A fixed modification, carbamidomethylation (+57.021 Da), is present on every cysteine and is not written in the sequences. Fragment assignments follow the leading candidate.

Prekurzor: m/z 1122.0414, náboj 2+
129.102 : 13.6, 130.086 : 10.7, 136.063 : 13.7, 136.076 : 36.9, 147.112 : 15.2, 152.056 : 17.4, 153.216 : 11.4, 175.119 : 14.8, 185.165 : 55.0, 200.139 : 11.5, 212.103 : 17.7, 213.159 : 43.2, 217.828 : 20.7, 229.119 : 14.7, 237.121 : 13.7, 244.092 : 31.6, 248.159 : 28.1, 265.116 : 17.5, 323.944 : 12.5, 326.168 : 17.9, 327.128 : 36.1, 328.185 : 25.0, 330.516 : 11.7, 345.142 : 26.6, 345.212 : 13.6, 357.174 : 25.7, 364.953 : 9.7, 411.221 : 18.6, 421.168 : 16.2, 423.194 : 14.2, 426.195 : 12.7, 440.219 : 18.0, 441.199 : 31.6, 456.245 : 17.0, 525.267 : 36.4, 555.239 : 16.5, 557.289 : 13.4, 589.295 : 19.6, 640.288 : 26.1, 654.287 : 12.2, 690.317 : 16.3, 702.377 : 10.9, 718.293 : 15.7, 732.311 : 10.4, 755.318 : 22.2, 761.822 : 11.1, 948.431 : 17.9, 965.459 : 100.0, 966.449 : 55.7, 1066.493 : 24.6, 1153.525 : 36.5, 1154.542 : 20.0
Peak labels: 147.112: y1 | 248.159: y2 | 411.221: y3 | 525.267: y4 | 640.288: y5 | 755.318: y6 | 965.459: y8 | 1066.493: y9 | 1153.525: y10 | 213.159: b2 | 328.185: b3 | 456.245: b4 | 557.289: b5 | 129.102: y1-18 | 130.086: y1-17 | 948.431: y8-17 | 185.165: a2 | 229.119: internal-LD | 237.121: internal-TY-28 | 244.092: internal-DQ | 265.116: internal-TY | 326.168: internal-PLD | 357.174: internal-LDQ | 421.168: internal-YEQ | 441.199: internal-PLDD | 555.239: internal-PLDDN | 136.076: imm(Y)
Match: VLDQTYEQLSTPLDDNYTK (prob. 0.99)
PTMs: none; Calculated monoisotopic mass: 2242.0641 Da; Bonds covered: 13 of 18; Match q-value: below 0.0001; Species: Proteus mirabilis; Precursor neutral mass: 2242.068 Da

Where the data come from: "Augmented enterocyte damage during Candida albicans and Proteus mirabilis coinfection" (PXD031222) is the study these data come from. The study's record names Candida albicans and Proteus mirabilis HI4320. Peptides were generated by digestion with trypsin. Instrument for these spectra: Q Exactive HF.